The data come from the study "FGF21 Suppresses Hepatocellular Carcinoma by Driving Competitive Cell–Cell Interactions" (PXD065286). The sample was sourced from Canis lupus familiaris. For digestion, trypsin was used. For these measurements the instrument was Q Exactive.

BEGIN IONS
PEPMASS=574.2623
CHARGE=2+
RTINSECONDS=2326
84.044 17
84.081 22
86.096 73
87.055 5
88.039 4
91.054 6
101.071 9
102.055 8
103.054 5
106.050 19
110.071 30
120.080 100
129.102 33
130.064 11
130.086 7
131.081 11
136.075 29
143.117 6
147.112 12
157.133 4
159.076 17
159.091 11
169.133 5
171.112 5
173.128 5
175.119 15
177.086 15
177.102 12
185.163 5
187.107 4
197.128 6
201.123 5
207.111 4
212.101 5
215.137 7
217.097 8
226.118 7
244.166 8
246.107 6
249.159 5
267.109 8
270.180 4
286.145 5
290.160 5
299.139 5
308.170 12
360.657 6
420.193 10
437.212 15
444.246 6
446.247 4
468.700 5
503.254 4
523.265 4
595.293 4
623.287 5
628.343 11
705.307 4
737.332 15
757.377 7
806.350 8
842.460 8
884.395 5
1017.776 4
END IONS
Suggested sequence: GIHEWNFSAS
Probability correct: 0.99
Modifications: none
Calculated mass: 1146.5094 Da
Matched intensity: 54%
Bond coverage: 8 of 9
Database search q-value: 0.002
From protein: mitogen-activated protein kinase kinase kinase (MAP3K5, A0A8C0M897)
Protein positions: 590-599
Organism: Canis lupus
Precursor neutral mass: 1146.510 Da
Ions assigned: 84.044: Imm-E-H2O; 86.096: Imm-L/I; 87.055: Imm-N; 88.039: y1-H2O; 102.055: Imm-E; 106.050: y1; 110.071: Imm-H; 120.080: Imm-F; 143.117: a2; 159.076: y2-H2O; 159.091: Imm-W; 171.112: b2; 177.086: y2; 246.107: y3-H2O; 267.109: int HE; 290.160: b3-H2O; 308.170: b3; 360.657: b6-NH3 2+; 437.212: b4; 595.293: a5; 623.287: b5; 737.332: b6; 884.395: b7